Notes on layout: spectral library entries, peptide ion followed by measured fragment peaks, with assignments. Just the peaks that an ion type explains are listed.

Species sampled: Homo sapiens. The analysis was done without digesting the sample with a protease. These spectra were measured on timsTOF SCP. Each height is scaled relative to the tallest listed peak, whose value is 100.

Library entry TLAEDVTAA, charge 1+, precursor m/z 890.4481
316.15	14	int. DVT
415.22	9	b4
429.20	9	int. LAED
445.20	9	int. EDVT
476.23	5	y5
512.24	21	b5-H2O
530.25	66	b5
587.28	10	y6-H2O
601.32	32	a6
605.28	9	y6
611.31	41	b6-H2O
629.32	100	b6
676.32	7	y7
702.36	20	a7
712.35	45	b7-H2O
730.36	64	b7
783.39	58	b8-H2O
801.41	31	b8
872.44	20	precursor-H2O
Conf.: 99%